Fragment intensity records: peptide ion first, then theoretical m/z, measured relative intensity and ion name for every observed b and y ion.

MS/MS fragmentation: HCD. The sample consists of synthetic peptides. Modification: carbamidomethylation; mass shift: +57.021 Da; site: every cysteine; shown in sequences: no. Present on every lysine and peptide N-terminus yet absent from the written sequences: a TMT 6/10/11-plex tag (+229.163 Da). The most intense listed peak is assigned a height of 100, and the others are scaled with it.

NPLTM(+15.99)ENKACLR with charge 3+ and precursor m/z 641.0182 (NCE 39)
175.1190 <32> y1
288.2030 <6> y2
344.2131 <100> b1
438.7680 <2> y5++
441.2659 <10> b2
448.2337 <4> y3
495.7894 <16> y6++
519.2708 <7> y4
554.3500 <16> b3
560.3107 <7> y7++
655.3976 <11> b4
701.8918 <1> b8++
737.4104 <2> b9++
789.4207 <4> y11++
817.4257 <2> b10++
873.9678 <1> b11++
990.5716 <3> y6
1045.5186 <1> b7
1119.6141 <2> y7

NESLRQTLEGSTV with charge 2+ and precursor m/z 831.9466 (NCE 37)
118.0863 <7> y1
219.1339 <56> y2
344.2131 <41> b1
473.2557 <55> b2
479.2694 <12> b6++
492.2300 <5> y5
529.7932 <25> b7++
560.2878 <37> b3
586.3353 <37> b8++
650.8566 <100> b9++
673.3718 <40> b4
679.3673 <36> b10++
722.8833 <53> b11++
773.4072 <43> b12++
829.4730 <12> b5
990.5214 <7> y9
1058.5792 <4> b7
1103.6055 <4> y10
1171.6632 <4> b8
1190.6376 <19> y11
1300.7058 <6> b9
1319.6802 <8> y12
1357.7273 <4> b10

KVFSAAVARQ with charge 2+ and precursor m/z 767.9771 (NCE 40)
147.0764 <16> y1
303.1775 <6> y2
374.2146 <5> y3
473.2831 <4> y4
496.3207 <51> b5++
531.8392 <100> b6++
544.3202 <2> y5
581.3734 <36> b7++
587.4281 <33> b1
615.3573 <5> y6
616.8920 <17> b8++
686.4965 <11> b2
694.9426 <15> b9++
702.3893 <6> y7
833.5649 <9> b3
849.4577 <11> y8
920.5970 <10> b4
948.5261 <14> y9
991.6341 <15> b5
1062.6711 <20> b6
1161.7396 <10> b7

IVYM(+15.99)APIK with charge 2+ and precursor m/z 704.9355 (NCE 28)
343.2543 <94> b1
376.2757 <41> y1
442.3227 <79> b2
489.3598 <3> y2
586.4125 <100> y3
605.3860 <42> b3
657.4497 <48> y4
752.4214 <24> b4
804.4851 <10> y5
823.4586 <27> b5
967.5484 <24> y6
1033.5953 <8> b7
1066.6168 <19> y7

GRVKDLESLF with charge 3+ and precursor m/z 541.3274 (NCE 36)
166.0863 <57> y1
222.1500 <7> b2++
279.1703 <13> y2
450.3132 <6> b4++
507.8267 <67> b5++
540.8105 <6> y7++
564.3687 <6> b6++
628.8900 <67> b7++
672.4060 <100> b8++
728.9481 <20> b9++

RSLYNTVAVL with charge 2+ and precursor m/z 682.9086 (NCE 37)
132.1019 <3> y1
231.1703 <9> y2
386.2713 <2> b1
432.2505 <12> b5++
482.7743 <68> b6++
532.3085 <72> b7++
567.8271 <100> b8++
617.3613 <9> b9++
749.4507 <2> b4
863.4937 <5> b5
964.5413 <14> b6
1063.6097 <7> b7
1134.6469 <15> b8
1233.7153 <1> b9

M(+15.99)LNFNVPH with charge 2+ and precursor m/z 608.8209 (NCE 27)
156.0768 <8> y1
253.1295 <100> y2
352.1979 <3> y3
377.2056 <1> b1
604.3326 <3> b3
751.4010 <2> b4
865.4440 <14> b5
964.5123 <42> b6

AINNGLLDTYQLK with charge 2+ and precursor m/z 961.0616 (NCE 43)
301.2073 <100> b1
376.2757 <48> y1
414.2914 <30> b2
489.3598 <23> y2
528.3343 <19> b3
617.4184 <9> y3
642.3773 <12> b4
699.3987 <22> b5
780.4817 <5> y4
812.4828 <14> b6
881.5294 <7> y5
925.5668 <4> b7
996.5563 <3> y6
1040.5938 <10> b8
1109.6404 <2> y7
1141.6415 <2> b9

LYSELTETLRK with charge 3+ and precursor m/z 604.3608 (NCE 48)
323.2341 <6> y3++
343.2543 <94> b1
373.7579 <18> y4++
376.2757 <100> y1
438.2792 <4> y5++
506.3176 <46> b2
532.3768 <3> y2
545.3451 <7> y7++
593.3496 <47> b3
653.3824 <8> y9++
722.3922 <96> b4
734.9141 <8> y10++
746.5086 <8> y4
835.4763 <22> b5
875.5512 <4> y5
936.5240 <4> b6
976.5989 <7> y6
1065.5665 <5> b7
1089.6830 <4> y7
1218.7255 <3> y8
1305.7576 <4> y9
1468.8209 <3> y10

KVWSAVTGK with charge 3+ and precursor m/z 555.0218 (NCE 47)
294.2177 <66> b1++
343.7519 <54> b2++
376.2757 <37> y1
433.2972 <94> y2
436.7916 <71> b3++
480.3076 <100> b4++
515.8261 <56> b5++
534.3448 <100> y3
565.3604 <9> b6++
587.4281 <55> b1
615.8842 <3> b7++
633.4133 <28> y4
686.4965 <18> b2
704.4504 <22> y5
791.4824 <26> y6
872.5758 <12> b3
959.6078 <16> b4
977.5618 <14> y7
1030.6450 <13> b5
1076.6301 <7> y8
1129.7134 <2> b6